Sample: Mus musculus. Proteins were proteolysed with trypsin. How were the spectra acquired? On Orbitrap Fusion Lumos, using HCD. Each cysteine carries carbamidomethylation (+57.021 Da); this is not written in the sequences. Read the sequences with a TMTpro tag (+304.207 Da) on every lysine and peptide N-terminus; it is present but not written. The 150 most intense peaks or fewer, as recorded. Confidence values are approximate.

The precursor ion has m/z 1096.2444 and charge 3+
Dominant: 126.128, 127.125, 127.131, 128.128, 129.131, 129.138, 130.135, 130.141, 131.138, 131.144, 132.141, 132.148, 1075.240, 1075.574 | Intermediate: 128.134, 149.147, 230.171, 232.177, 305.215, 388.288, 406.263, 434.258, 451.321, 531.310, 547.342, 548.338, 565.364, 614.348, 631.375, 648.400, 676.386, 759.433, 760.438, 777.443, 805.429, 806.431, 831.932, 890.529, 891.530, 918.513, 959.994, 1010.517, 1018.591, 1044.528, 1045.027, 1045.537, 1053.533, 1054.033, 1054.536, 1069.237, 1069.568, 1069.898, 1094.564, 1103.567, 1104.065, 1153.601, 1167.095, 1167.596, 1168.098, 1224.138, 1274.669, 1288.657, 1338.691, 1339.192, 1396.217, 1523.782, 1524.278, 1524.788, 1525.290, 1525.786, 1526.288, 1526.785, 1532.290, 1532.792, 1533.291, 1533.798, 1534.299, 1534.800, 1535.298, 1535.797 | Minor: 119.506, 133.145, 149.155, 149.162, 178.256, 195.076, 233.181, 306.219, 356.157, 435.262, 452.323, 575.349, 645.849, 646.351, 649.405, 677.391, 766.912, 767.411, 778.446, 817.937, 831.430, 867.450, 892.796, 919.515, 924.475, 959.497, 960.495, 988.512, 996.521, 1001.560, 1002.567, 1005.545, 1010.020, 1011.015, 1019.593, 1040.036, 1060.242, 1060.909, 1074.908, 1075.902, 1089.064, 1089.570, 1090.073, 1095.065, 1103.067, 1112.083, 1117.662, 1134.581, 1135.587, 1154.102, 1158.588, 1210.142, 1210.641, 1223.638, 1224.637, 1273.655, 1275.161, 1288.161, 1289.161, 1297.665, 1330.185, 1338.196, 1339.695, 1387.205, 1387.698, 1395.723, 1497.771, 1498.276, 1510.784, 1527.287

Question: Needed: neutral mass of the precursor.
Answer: 3285.711 Da; that is (m/z − 1.00728) times 3.

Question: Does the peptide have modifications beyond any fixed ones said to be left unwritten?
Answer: Yes (oxidation on M22).

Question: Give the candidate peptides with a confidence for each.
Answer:
1. ELEEISERLEEAGGATSVQIEM(ox)NK (99%)

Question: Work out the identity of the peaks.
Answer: 126.128 reporter, 127.125 reporter, 127.131 reporter, 128.128 reporter, 128.134 reporter, 129.131 reporter, 129.138 reporter, 130.135 reporter, 130.141 reporter, 131.138 reporter, 131.144 reporter, 132.141 reporter, 132.148 reporter, 133.145 reporter, 305.215 intact tag, 306.219 intact tag 13C, 406.263 a1, 434.258 b1, 435.262 b1 13C, 451.321 y1, 452.323 y1 13C, 547.342 b2, 548.338 y2-NH3, 565.364 y2, 645.849 b8 2+, 646.351 b8 2+ 13C, 648.400 y3-CH4SO, 649.405 y3-CH4SO 13C, 676.386 b3, 677.391 b3 13C, 766.912 b10 2+, 767.411 b10 2+ 13C, 777.443 y4-CH4SO, 778.446 y4-CH4SO 13C, 805.429 b4, 806.431 b4 13C, 831.430 b11 2+, 831.932 b11 2+ 13C, 890.529 y5-CH4SO, 891.530 y5-CH4SO 13C, 918.513 b5, 919.515 b5 13C, 959.497 b15 2+, 1005.545 b6, 1010.020 b16 2+, 1010.517 b16 2+ 13C, 1011.015 b16 2+ 13C2, 1018.591 y6-CH4SO, 1019.593 y6-CH4SO 13C, 1044.528 b17-H2O 2+, 1045.027 b17-NH3 2+, 1045.537 b17-NH3 2+ 13C, 1053.533 b17 2+, 1054.033 b17 2+ 13C, 1054.536 b17 2+ 13C2, 1074.908 parent-CH4SO 3+, 1103.067 b18 2+, 1103.567 b18 2+ 13C, 1104.065 b18 2+ 13C2, 1117.662 y7-CH4SO, 1134.581 b7, 1135.587 b7 13C, 1158.588 b19-NH3 2+, 1167.095 b19 2+, 1167.596 b19 2+ 13C, 1168.098 b19 2+ 13C2, 1223.638 b20 2+, 1224.138 b20 2+ 13C, 1224.637 b20 2+ 13C2, 1273.655 b8-NH3, 1288.161 b21 2+, 1288.657 b21 2+ 13C, 1289.161 b21 2+ 13C2

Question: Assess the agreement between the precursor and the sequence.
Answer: That is an error of +6.6 ppm, since the calculated m/z is 1096.2371.

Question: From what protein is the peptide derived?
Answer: Myosin-6 (Myh6, Q02566), residues 1144 to 1167; the same sequence is also encoded elsewhere (other genes: 1).